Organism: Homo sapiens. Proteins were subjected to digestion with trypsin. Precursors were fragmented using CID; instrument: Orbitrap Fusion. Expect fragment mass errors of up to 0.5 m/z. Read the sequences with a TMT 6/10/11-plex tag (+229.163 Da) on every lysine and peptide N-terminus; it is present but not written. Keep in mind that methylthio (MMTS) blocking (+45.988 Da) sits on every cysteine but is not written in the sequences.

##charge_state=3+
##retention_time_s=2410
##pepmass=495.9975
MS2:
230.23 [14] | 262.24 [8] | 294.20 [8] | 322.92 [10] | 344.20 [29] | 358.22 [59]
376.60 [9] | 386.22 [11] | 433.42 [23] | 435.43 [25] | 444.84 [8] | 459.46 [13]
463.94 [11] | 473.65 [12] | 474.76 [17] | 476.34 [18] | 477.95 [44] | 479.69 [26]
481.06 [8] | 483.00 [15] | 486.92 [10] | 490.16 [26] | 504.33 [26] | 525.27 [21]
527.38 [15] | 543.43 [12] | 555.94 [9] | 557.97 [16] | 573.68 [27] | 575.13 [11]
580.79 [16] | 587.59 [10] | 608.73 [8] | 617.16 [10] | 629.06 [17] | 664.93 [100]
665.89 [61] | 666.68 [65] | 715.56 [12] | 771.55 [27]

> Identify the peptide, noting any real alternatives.
* KGAPGLAGK	near certain, 99%

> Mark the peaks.
294.20 is b1²⁺, 322.92 is b2²⁺, 358.22 is y1-H2O or b3²⁺, 386.22 is y6²⁺, 433.42 is y2, 435.43 is b5²⁺, 483.00 is b6-H2O²⁺, 490.16 is precursor-H2O³⁺, 504.33 is y3, 527.38 is b7²⁺, 555.94 is b8²⁺, 587.59 is b1, 715.56 is b3, 771.55 is y6